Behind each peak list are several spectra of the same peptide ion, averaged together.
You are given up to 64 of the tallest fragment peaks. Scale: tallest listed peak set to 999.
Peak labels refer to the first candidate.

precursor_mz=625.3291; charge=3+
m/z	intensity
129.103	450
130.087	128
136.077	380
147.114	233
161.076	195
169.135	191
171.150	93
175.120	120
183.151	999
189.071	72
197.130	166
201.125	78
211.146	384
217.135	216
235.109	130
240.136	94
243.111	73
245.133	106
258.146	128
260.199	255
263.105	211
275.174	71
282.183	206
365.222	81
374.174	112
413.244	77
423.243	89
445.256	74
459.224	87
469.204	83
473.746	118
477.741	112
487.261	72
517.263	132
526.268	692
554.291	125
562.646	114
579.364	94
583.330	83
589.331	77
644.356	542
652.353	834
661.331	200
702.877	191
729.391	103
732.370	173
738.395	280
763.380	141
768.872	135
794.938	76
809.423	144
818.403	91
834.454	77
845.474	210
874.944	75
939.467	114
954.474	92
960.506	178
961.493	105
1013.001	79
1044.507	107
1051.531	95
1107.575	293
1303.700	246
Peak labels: y1-18 at 129.103 | y1-17 at 130.087 | y1 at 147.114 | a2 at 161.076 | b2 at 189.071 | y2 at 260.199 | internal PIA at 282.183 | y8^2 at 423.243 | internal PVFD at 459.224 | y10^2 at 554.291 | y16^3 at 562.646 | y12^2 at 652.353 | y13^2 at 702.877 | y14-18^2 at 729.391 | y14^2 at 738.395 | y15^2 at 794.938 | y16-18^2 at 834.454 | y8 at 845.474 | y9 at 960.506 | y9 13C at 961.493 | y10 at 1107.575 | y12 at 1303.700
First choice: GMPIATPVFDGAKEAEIK [99%]
Share of listed intensity explained: 39%; Bonds covered: 10 of 17; Residues the ladder does not order: G1-M2, P7-V8, G11-E16

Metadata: Material from Escherichia coli was analysed. Ions fragmented via HCD.